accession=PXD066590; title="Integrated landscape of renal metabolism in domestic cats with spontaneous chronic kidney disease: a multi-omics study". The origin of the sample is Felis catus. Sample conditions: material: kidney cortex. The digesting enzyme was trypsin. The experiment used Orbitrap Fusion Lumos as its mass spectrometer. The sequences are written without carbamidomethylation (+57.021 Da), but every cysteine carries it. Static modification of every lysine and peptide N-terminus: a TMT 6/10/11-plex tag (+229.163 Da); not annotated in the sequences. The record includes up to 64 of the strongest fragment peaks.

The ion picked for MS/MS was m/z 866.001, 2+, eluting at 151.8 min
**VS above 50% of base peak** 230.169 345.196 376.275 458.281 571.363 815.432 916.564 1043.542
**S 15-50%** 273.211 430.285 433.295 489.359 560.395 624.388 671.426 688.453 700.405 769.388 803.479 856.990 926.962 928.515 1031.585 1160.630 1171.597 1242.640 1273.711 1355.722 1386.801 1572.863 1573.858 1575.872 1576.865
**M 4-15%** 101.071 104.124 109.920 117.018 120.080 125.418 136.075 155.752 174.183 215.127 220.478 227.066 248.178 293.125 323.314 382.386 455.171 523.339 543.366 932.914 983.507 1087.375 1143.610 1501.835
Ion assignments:
* 376.275 = y1 +K
* 489.359 = y2 +L
* 560.395 = y3 +A
* 688.453 = y4 +Q
* 803.479 = y5 +D
* 916.564 = y6 +L
* 1031.585 = y7 +D
* 1160.630 = y8 +E
* 1273.711 = y9 +L
* 1386.801 = y10 +I
* 345.196 = b1 +D
* 458.281 = b2 +I
* 571.363 = b3 +L
* 700.405 = b4 +E
* 815.432 = b5 +D
* 928.515 = b6 +L
* 1043.542 = b7 +D
* 1171.597 = b8 +Q
* 1242.640 = b9 +A
* 1355.722 = b10 +L
* 671.426 = y4-NH3
* 1143.610 = y8-NH3
* 430.285 = a2
* 543.366 = a3
* 856.990 = precursor-H2O++
* 101.071 = Imm-Q
* 230.169 = cleaved tag
ID: DILEDLDQALK
Confidence: 99%
Lower-ranked matches: none in contention
Molecular formula: C71[13C]8H133N15[15N]2O25; Intensity explained: 73%; Protein: Cystathionine gamma-lyase (CTH, A0ABI7Y2U1); Order not shown by the fragments: none